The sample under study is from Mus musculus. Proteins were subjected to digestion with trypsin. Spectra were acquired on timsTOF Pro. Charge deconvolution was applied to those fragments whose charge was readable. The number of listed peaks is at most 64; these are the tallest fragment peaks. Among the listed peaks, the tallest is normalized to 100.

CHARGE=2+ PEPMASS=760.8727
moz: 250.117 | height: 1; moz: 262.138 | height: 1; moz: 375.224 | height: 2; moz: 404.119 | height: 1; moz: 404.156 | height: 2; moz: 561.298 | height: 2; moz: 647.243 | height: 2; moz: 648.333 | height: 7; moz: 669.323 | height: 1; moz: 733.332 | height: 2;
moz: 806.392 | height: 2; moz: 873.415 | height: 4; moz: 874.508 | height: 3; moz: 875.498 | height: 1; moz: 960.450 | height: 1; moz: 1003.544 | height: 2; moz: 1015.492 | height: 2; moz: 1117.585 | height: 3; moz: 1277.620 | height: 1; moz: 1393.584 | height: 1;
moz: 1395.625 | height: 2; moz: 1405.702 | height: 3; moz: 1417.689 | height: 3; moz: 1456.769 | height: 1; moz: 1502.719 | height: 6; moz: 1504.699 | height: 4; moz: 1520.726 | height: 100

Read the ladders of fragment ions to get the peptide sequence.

For the precursor at m/z 760.8727 in charge state 2+, the neutral mass is 1519.731 Da.

In the y series, reading runs from the C-terminus and begins at water plus a proton (19.018):
y2 262.138: +243.120 = possibly D + K, or G + W, or R + S (order not shown)
y3 375.224: +113.086 = L/I
y4 561.298: +186.074 = W
y5 648.333: +87.035 = S
y7 874.508: +226.175 = a mass that would fit L/I + L/I
y8 1003.544: +129.036 = E
y9 1117.585: +114.041 = N
y10 1277.620: +160.035 = C(+57.02)
y11 1405.702: +128.082 = K
From the last y ion up to MH+: 115.04 = D

The b ladder begins at 1.007 (a proton) and is read from the N-terminus:
b(n) 404.156: +403.149 = a gap of unknown composition
b(n) 647.243: +243.087 = possibly D + Q, or E + N, or G + W (order not shown)
b(n) 873.415: +226.172 = a mass that would fit L/I + L/I
b(n) 960.450: +87.035 = S

The steps fix DKC(cam)NE[226.172 Da]SWL[243.120 Da], where a mass stands for residues that they leave open. Any L could be I.

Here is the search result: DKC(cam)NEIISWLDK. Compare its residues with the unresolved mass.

226.172 Da is II, whose residues add up to 226.168.
243.120 Da is DK, whose residues add up to 243.122.
The whole peptide comes to 1519.734 Da, against 1519.731 measured.

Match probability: 0.99
Peak annotations: 648.333 y5 | 873.415 b7 | 1405.702 y11 | 1117.585 y9 | 874.508 y7 | 647.243 b5 | 1003.544 y8 | 404.156 b3 | 375.224 y3 | 561.298 y4 | 1277.620 y10 | 262.138 y2 | 404.119 internal C(cam)NE | 960.450 b8